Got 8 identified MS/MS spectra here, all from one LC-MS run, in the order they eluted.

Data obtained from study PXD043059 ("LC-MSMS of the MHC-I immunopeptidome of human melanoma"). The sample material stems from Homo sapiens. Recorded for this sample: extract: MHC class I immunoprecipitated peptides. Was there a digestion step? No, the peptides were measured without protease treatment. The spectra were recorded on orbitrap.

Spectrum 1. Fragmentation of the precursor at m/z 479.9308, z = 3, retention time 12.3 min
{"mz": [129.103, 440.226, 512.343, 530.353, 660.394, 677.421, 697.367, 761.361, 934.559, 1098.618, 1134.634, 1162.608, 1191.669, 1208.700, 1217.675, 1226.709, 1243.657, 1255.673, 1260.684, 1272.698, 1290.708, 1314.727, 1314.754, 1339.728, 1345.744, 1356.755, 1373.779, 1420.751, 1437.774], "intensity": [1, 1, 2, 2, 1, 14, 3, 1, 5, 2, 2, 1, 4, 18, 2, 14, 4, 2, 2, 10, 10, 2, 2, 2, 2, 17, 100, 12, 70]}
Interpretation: RM(+15.99)AEKEARRKF [90%]
Mods: oxidation on M2 | Calculated monoisotopic mass: 1436.7671 Da | Bonds covered: 4 of 10
Explained peaks:
677.421: y5
934.559: y7 +KE
1134.634: y9 +AE
761.361: b6
1272.698: b10
660.394: y5-NH3
1217.675: y10-CH4SO
440.226: b4-CH4SO
697.367: b6-CH4SO
1208.700: b10-CH4SO
1255.673: b10-NH3
1437.774: p

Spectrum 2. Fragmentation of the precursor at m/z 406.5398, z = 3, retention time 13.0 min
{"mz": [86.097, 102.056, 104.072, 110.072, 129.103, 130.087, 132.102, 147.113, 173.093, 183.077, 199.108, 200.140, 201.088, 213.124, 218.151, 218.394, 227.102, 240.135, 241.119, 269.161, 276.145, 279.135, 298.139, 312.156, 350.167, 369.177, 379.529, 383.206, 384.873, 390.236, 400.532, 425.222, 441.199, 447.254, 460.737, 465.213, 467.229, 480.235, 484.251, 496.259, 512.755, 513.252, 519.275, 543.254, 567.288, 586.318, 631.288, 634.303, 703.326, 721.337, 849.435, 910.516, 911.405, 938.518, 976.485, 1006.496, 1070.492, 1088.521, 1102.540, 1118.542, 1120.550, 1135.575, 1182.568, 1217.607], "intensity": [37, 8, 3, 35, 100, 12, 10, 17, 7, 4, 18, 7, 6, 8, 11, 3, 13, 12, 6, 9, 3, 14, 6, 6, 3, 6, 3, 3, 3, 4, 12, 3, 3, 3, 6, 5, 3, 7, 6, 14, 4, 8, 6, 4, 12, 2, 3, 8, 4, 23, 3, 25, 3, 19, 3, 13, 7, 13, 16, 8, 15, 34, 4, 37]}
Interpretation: PEAAKSDETAAK [99%]
Mods: none | Calculated monoisotopic mass: 1216.5935 Da | Bonds covered: 11 of 11
Explained peaks:
147.113: y1 +K
218.151: y2 +A
390.236: y4 +TA
519.275: y5 +E
634.303: y6 +D
721.337: y7 +S
849.435: y8 +K
425.222: y8++
460.737: y9++ +A
496.259: y10++ +A
1120.550: y11 +E
227.102: b2 +PE
298.139: b3 +A
369.177: b4 +A
350.167: b7++ +KSD
465.213: b9++ +ET
129.103: y1-H2O
130.087: y1-NH3
200.140: y2-H2O
703.326: y7-H2O
1102.540: y11-H2O
240.135: b5-H2O++
911.405: b9-H2O
199.108: a2
400.532: p-H2O+++
1217.607: p
102.056: immonium E

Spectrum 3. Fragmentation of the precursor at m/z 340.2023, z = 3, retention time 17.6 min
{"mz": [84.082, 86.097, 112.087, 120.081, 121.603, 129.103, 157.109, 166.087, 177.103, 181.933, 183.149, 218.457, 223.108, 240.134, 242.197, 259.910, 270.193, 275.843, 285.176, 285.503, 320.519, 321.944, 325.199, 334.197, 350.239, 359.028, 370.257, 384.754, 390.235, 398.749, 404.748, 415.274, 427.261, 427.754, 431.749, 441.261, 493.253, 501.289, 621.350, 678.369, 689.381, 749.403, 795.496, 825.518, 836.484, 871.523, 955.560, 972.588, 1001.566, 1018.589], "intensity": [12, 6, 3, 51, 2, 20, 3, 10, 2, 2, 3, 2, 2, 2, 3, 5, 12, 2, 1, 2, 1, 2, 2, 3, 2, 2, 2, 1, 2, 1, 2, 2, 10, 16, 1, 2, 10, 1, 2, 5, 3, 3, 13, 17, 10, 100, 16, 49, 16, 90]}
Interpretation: RLAGKRNGF [99%]
Mods: none | Calculated monoisotopic mass: 1017.5832 Da | Bonds covered: 7 of 8
Explained peaks:
166.087: y1 +F
223.108: y2 +G
493.253: y4 +RN
621.350: y5 +K
678.369: y6 +G
749.403: y7 +A
431.749: y8++ +L
270.193: b2 +RL
398.749: b7++
427.261: b8++ +G
390.235: b7-NH3++
836.484: b8-NH3
242.197: a2
334.197: p-H2O+++
1018.589: p
84.082: immonium K-NH3
86.097: immonium L/I
112.087: immonium R-NH3
120.081: immonium F

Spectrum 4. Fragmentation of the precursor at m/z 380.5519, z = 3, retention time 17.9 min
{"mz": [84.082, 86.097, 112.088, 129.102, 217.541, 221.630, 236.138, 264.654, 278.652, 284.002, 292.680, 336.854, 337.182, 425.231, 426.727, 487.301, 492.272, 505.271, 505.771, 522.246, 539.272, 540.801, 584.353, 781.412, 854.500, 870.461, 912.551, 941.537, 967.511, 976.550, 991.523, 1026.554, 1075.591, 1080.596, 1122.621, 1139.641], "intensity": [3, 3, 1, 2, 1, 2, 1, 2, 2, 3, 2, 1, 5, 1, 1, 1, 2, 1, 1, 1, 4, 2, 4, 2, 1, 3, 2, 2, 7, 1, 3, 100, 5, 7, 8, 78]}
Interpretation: RERNPQARI [90%]
Mods: none | Calculated monoisotopic mass: 1138.6319 Da | Bonds covered: 7 of 8
Explained peaks:
487.301: y4
584.353: y5 +P
292.680: y5++
854.500: y7 +RN
492.272: y8++ +E
221.630: b3++ +RER
278.652: b4++ +N
781.412: b6 +PQ
426.727: b7++ +A
425.231: b3-NH3
539.272: b4-NH3
991.523: b8-NH3
1139.641: p
86.097: immonium L/I
112.088: immonium R-NH3

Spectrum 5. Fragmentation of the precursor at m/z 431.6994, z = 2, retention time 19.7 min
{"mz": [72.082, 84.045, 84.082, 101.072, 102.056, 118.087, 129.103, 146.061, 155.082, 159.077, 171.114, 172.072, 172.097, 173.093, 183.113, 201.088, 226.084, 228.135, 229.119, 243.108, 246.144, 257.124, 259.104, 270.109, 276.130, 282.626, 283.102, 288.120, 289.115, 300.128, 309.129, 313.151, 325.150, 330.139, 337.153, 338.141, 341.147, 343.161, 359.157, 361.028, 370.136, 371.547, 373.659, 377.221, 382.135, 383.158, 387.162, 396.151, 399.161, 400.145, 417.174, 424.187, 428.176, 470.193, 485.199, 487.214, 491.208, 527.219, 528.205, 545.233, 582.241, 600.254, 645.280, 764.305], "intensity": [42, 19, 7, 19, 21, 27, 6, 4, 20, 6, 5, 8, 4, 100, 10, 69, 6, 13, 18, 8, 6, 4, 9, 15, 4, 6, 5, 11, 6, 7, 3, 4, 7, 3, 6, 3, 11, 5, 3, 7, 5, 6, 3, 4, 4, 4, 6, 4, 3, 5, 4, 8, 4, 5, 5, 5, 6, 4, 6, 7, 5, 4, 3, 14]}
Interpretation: AESASGNQV [99%]
Mods: none | Calculated monoisotopic mass: 861.3828 Da | Bonds covered: 5 of 8
Explained peaks:
118.087: y1 +V
246.144: y2 +Q
201.088: b2 +AE
288.120: b3 +S
359.157: b4 +A
228.135: y2-H2O
229.119: y2-NH3
343.161: y3-NH3
487.214: y5-NH3
645.280: y7-NH3
270.109: b3-H2O
341.147: b4-H2O
428.176: b5-H2O
485.199: b6-H2O
173.093: a2
159.077: int(SA)
172.072: int(GN)
243.108: int(NQ)
259.104: int(SGN)
330.139: int(ASGN)
387.162: int(SGNQ)
72.082: immonium V
84.045: immonium E-H2O
101.072: immonium Q
102.056: immonium E

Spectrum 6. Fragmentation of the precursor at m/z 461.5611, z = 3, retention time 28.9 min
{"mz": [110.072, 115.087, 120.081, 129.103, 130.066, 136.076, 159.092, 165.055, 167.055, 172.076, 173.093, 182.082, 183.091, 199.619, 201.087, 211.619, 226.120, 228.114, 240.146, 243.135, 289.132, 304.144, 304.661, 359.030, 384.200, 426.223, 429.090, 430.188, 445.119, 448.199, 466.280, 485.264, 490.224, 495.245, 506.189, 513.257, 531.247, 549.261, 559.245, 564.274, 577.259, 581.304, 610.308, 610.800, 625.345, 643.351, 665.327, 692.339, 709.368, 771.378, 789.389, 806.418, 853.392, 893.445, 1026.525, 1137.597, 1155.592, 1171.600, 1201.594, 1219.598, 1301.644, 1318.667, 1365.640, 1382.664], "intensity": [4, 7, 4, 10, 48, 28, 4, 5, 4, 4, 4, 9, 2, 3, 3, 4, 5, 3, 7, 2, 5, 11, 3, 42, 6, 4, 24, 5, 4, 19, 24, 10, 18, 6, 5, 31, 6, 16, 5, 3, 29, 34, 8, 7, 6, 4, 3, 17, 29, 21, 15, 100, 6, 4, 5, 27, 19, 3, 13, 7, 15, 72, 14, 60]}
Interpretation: RM(+15.99)WSPQDRKY [99%]
Mods: oxidation on M2 | Calculated monoisotopic mass: 1381.6561 Da | Bonds covered: 7 of 9
Explained peaks:
182.082: y1 +Y
466.280: y3 +RK
581.304: y4 +D
709.368: y5 +Q
806.418: y6 +P
893.445: y7 +S
304.144: b2 +RM(+15.99)
490.224: b3 +W
577.259: b4 +S
289.132: b4++
1201.594: b9
564.274: y4-NH3
692.339: y5-NH3
789.389: y6-NH3
240.146: b2-CH4SO
513.257: b4-CH4SO
559.245: b4-H2O
610.308: b5-CH4SO
1137.597: b9-CH4SO
549.261: a4
1382.664: p
625.345: int(PQDRK)
136.076: immonium Y
159.092: immonium W

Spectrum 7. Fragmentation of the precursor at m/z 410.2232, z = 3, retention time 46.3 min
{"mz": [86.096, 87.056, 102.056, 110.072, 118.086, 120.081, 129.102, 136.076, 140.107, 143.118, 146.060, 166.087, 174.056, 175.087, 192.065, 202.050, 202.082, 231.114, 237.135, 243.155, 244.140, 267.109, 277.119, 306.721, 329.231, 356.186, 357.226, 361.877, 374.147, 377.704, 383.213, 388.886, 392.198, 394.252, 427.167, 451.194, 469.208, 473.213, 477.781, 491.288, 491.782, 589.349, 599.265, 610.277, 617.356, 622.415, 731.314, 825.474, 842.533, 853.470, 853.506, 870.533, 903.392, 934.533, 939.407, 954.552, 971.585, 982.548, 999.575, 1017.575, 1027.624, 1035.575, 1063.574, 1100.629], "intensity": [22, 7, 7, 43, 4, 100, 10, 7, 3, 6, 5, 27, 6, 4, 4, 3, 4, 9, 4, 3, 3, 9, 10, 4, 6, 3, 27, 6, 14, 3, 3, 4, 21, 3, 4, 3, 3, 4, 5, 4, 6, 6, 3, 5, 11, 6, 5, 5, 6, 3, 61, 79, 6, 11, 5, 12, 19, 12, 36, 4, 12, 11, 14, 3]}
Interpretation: KRNKIFM(+15.99)EF [90%]
Mods: oxidation on M7 | Calculated monoisotopic mass: 1227.6434 Da | Bonds covered: 3 of 8
Explained peaks:
166.087: y1 +F
394.252: b6++
934.533: b7 +M(+15.99)
1063.574: b8 +E
277.119: y2-H2O
622.415: b5-H2O
870.533: b7-CH4SO
999.575: b8-CH4SO
1035.575: a8
388.886: p-CH4SO+++
86.096: immonium L/I
87.056: immonium N
102.056: immonium E
120.081: immonium F

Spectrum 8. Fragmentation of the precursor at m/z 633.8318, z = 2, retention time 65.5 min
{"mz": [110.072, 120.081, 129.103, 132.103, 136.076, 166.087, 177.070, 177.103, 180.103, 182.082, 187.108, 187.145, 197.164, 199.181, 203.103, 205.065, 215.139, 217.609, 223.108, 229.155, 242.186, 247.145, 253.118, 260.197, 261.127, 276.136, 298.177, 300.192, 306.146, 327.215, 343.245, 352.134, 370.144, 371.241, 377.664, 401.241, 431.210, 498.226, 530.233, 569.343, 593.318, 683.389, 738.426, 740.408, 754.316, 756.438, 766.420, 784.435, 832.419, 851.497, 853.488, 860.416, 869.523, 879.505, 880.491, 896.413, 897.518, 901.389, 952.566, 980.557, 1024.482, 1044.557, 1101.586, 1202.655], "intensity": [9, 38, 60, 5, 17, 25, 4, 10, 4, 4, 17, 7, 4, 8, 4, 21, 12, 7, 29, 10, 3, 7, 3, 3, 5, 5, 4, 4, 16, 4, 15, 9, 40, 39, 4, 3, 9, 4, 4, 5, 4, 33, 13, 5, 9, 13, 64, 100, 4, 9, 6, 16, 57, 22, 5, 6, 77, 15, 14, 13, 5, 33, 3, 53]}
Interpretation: RTLPTNTLM(+15.99)GF [99%]
Mods: oxidation on M9 | Calculated monoisotopic mass: 1265.6438 Da | Bonds covered: 7 of 10
Explained peaks:
166.087: y1 +F
223.108: y2 +G
370.144: y3 +M(+15.99)
896.413: y8
371.241: b3 +RTL
569.343: b5 +PT
683.389: b6 +N
784.435: b7 +T
897.518: b8 +L
1044.557: b9 +M(+15.99)
1101.586: b10 +G
306.146: y3-CH4SO
352.134: y3-H2O
832.419: y8-CH4SO
766.420: b7-H2O
879.505: b8-H2O
880.491: b8-NH3
980.557: b9-CH4SO
343.245: a3
756.438: a7
869.523: a8
177.070: int(M(+15.99)G-CO)
187.145: int(TL-CO)
205.065: int(M(+15.99)G)
215.139: int(TL)
261.127: int(LM(+15.99))
120.081: immonium F